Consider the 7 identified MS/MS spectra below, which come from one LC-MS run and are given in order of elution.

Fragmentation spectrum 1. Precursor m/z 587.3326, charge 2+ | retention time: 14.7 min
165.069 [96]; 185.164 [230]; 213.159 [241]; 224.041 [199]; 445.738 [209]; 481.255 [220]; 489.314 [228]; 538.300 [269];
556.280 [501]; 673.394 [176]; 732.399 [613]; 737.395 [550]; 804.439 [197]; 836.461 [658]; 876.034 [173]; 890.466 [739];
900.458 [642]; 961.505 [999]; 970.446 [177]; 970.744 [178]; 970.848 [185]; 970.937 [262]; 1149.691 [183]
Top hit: VLASAGADKSVR, 90%
Ion assignments: y10 at 961.505, y9 at 890.466, y7 at 732.399, b2 at 213.159, a2 at 185.164, y4 at 489.314, y10^2 at 481.255, y9^2 at 445.738

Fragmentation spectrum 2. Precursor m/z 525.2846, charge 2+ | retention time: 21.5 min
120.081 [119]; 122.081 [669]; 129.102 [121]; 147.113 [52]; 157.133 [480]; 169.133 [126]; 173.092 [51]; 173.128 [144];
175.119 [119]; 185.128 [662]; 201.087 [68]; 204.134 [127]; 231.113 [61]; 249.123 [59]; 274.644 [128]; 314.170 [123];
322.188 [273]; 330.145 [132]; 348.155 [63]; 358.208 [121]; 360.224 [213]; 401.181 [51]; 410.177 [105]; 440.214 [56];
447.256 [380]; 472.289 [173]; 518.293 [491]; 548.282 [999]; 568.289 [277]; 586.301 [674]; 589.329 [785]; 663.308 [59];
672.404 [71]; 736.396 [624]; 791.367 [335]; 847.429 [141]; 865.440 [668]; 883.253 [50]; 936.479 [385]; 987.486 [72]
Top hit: LAEFAASGVGK, 99%
Ion assignments: y7 at 589.329, y9 at 865.440, b2 at 185.128, y8 at 736.396, y6 at 518.293, a2 at 157.133, y10 at 936.479, y5 at 447.256, y4 at 360.224, y9-18 at 847.429, AEF-18 internal at 330.145, y2 at 204.134, b3 at 314.170, y1-18 at 129.102, F immonium at 120.081, AE internal at 201.087, AEF internal at 348.155, y1 at 147.113, AE-28 internal at 173.092
Probably mixed in: KQTPMPVQDPEFR, charge 3, m/z 524.93; its peaks: y1 at 175.119, y2 at 322.188, b3 at 358.208, y4 at 548.282, b5 at 586.301, y5 at 663.308, y6 at 791.367, y8 at 987.486

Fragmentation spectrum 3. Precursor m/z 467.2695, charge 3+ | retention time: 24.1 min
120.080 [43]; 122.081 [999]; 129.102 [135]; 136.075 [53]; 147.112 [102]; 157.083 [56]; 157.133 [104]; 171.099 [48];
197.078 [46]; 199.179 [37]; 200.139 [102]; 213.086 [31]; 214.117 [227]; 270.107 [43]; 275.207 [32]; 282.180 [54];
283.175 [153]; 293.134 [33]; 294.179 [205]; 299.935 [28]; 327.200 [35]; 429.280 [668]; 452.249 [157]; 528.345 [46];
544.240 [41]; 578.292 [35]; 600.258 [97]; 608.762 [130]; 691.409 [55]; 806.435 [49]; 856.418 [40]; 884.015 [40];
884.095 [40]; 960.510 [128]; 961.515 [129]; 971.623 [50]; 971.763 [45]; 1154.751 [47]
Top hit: VNILGPDYVPGKK, 99%
Ion assignments: y4 at 429.280, b2 at 214.117, y8^2 at 452.249, PGK internal at 283.175, y1-18 at 129.102, y9 13C at 961.515, y9 at 960.510, y1 at 147.112, y6 at 691.409, Y immonium at 136.075, y7 at 806.435, y5 at 528.345, GPD internal at 270.107, b3 at 327.200, y2 at 275.207

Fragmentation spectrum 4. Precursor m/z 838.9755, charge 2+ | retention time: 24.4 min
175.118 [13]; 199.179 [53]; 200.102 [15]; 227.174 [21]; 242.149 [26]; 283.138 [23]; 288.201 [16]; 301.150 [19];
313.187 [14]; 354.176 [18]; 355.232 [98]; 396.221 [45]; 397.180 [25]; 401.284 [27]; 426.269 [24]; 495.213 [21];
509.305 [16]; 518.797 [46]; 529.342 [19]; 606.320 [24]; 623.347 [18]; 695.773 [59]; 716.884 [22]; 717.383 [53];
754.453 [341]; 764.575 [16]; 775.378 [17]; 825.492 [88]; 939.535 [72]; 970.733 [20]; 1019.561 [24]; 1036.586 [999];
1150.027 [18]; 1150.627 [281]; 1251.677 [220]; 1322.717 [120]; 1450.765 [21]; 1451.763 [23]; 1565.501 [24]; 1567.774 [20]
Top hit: ILQATNPNAPQQLIR, 99%
Ion assignments: y9 at 1036.586, y6 at 754.453, y10 at 1150.627, y11 at 1251.677, y12 at 1322.717, b3 at 355.232, y7 at 825.492, y8 at 939.535, a2 at 199.179, y13-17^2 at 717.383, y9^2 at 518.797, y3 at 401.284, LQ internal at 242.149, NPNA internal at 397.180, b4 at 426.269, y9-17 at 1019.561, y13 13C at 1451.763, PNA internal at 283.138, y13-18^2 at 716.884, b2 at 227.174, y13 at 1450.765, QAT internal at 301.150, y4 at 529.342, PQQ internal at 354.176, b6-18 at 623.347, b5-18 at 509.305, y2 at 288.201, QA internal at 200.102, LQA internal at 313.187, y1 at 175.118

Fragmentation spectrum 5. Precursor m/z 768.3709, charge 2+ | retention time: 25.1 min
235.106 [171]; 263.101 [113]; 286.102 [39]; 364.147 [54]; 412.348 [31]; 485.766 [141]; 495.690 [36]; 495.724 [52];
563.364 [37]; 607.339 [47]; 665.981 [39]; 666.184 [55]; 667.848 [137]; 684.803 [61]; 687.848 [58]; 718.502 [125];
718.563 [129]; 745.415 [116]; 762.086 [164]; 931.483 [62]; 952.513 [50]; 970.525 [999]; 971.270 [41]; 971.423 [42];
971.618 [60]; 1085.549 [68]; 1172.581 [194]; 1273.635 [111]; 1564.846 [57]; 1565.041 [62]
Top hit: DFTSDPQNTELLR, 90%
Ion assignments: y8 at 970.525, y10 at 1172.581, a2 at 235.106, y8^2 at 485.766, y6 at 745.415, b2 at 263.101, y11 at 1273.635, y9 at 1085.549, b3 at 364.147, y8-18 at 952.513

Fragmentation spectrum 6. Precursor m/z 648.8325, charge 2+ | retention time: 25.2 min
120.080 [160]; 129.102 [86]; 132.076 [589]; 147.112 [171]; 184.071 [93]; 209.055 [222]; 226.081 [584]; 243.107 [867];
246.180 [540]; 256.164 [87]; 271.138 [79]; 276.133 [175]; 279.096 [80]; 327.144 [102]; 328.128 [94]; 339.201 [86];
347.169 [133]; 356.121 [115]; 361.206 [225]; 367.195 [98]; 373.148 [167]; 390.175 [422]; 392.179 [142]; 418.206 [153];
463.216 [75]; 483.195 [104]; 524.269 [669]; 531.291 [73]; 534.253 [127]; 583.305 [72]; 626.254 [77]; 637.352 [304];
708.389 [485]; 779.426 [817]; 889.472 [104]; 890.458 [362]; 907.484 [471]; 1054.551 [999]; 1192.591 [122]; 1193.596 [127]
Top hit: NQFQAAIYDVK, 99%
Ion assignments: y9 at 1054.551, b2 at 243.107, y7 at 779.426, y4 at 524.269, b2-17 at 226.081, y2 at 246.180, y6 at 708.389, y8 at 907.484, b3 at 390.175, y8-17 at 890.458, y5 at 637.352, y3 at 361.206, QF internal at 276.133, y1 at 147.112, b3-17 at 373.148, F immonium at 120.080, FQAA internal at 418.206, IYD internal at 392.179, FQA internal at 347.169, y8-18 at 889.472, AAI internal at 256.164, y1-18 at 129.102, YD internal at 279.096, QAA internal at 271.138, AIYD internal at 463.216

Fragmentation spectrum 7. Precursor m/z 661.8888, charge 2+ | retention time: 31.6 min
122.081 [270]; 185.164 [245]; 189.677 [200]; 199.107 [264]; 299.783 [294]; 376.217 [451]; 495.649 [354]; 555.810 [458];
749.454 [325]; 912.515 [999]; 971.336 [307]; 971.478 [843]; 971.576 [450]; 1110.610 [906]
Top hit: IVPTYFLITQK, 90%
Ion assignments: y7 at 912.515, y9 at 1110.610, y9^2 at 555.810, y3 at 376.217, y6 at 749.454, PT internal at 199.107, a2 at 185.164

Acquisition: Sampled organism(s): Spironucleus salmonicida. Sample details: extract: native anti-HA co-immunoprecipitation eluate. For digestion, trypsin was used. The spectra were recorded on Orbitrap Fusion Lumos.